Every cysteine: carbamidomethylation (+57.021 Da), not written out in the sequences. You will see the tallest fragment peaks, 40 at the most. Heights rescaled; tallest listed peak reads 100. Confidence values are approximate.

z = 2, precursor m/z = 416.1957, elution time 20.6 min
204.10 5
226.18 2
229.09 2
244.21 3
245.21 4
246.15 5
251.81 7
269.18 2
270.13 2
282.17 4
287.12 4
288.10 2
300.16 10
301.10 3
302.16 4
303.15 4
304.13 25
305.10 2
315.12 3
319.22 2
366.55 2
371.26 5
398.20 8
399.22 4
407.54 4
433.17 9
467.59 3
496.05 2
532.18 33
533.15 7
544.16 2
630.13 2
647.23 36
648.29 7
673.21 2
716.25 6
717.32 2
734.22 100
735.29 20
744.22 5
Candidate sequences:
- PSDVEER (99%)
Mods: none
Chemical formula: C33H54N10O15
Calculated monoisotopic mass: 830.3770 Da
Precursor mass error: -0.2 ppm
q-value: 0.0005
From protein: Uracil phosphoribosyltransferase (upp, P39149)
Protein's organism: Bacillus subtilis
Neutral mass: 830.377 Da
Stretches of unproven order: E6-R7
Labelled peaks:
204.10 5 n/a
226.18 2 n/a
229.09 2 n/a
244.21 3 n/a
245.21 4 n/a
246.15 5 n/a
251.81 7 n/a
269.18 2 n/a
270.13 2 n/a
282.17 4 b3-H2O
287.12 4 y2-NH3
288.10 2 n/a
300.16 10 b3
301.10 3 n/a
302.16 4 n/a
303.15 4 n/a
304.13 25 y2
305.10 2 n/a
315.12 3 n/a
319.22 2 n/a
366.55 2 n/a
371.26 5 n/a
398.20 8 n/a
399.22 4 n/a
407.54 4 n/a
433.17 9 y3
467.59 3 n/a
496.05 2 n/a
532.18 33 y4
533.15 7 y4 13C
544.16 2 n/a
630.13 2 n/a
647.23 36 y5
648.29 7 y5 13C
673.21 2 n/a
716.25 6 y6-H2O
717.32 2 n/a
734.22 100 y6
735.29 20 y6 13C
744.22 5 n/a

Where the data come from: Organism of origin: Bacillus subtilis subsp. subtilis NCIB 3610 = ATCC 6051 = DSM 10. Sample details: strain: NCIB 3610; material: pellicle biofilm cells; time: 32 h. The proteins were cleaved with trypsin. For these spectra the fragmentation method was HCD. Fragment m/z values are accurate only to about 0.5.